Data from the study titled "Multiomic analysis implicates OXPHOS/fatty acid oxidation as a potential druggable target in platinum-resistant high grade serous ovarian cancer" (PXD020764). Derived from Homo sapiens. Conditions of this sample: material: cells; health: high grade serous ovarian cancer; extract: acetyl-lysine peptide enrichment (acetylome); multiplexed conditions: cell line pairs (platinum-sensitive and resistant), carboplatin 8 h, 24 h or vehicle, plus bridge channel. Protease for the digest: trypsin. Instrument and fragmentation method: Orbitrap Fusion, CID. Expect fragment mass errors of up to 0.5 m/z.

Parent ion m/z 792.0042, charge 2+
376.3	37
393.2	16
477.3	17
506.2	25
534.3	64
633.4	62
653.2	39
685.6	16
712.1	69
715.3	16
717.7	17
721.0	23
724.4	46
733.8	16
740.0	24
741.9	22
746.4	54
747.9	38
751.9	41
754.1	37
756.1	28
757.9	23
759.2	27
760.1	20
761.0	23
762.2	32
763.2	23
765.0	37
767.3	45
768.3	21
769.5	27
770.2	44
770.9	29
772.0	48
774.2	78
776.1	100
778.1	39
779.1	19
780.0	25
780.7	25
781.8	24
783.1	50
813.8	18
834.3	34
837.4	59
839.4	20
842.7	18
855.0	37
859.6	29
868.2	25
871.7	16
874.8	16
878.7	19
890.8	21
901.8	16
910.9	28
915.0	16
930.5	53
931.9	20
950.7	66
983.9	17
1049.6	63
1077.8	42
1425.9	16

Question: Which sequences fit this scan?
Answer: (tmt)-YLFALLVGTK(tmt) (99%)

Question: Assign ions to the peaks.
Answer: y3 = 534.3; b7 = 1049.6; y4 = 633.4; b5 = 837.4; y5 = 746.4; y7 = 930.5; precursor-H2O²⁺ = 783.1; b4 = 724.4; y8 = 1077.8; b3 = 653.2; y1 = 376.3; y6 = 859.6; b2 = 506.2; y2 = 477.3; b1 = 393.2

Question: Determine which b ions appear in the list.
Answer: b1, b2, b3, b4, b5 and b7.